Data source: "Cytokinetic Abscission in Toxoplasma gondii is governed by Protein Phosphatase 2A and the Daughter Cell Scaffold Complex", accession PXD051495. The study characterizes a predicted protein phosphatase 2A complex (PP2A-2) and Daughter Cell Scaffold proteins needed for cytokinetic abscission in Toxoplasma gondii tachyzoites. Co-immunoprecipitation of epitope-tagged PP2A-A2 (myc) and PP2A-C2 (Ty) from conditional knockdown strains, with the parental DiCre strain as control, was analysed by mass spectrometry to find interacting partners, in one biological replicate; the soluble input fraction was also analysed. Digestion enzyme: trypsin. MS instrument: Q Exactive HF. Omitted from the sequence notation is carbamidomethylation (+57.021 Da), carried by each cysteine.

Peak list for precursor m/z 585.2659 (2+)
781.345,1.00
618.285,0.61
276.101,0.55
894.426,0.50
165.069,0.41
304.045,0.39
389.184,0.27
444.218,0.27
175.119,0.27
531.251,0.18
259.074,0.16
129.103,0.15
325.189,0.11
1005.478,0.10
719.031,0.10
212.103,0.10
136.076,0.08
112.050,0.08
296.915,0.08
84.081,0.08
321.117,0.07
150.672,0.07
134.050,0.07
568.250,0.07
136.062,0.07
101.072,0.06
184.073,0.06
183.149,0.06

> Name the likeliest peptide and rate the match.
M[+15.9949]QLYSSPGDR - high

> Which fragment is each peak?
781.345 = y7, 618.285 = y6, 276.101 = b2, 894.426 = y8, 389.184 = b3, 444.218 = y4, 175.119 = y1, 531.251 = y5, 259.074 = b2-NH3, 325.189 = b3-CH4SO, 212.103 = b2-CH4SO, 136.076 = immonium Y, 101.072 = immonium Q

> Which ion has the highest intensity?
Peak m/z 781.345 -> y7: the last 7 residues (YSSPGDR), charge 1+.

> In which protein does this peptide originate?
Micronemal protein 4 (MIC4, Q9XZH7), residues 286 to 295.

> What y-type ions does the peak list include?
y1, y4, y5, y6, y7 and y8.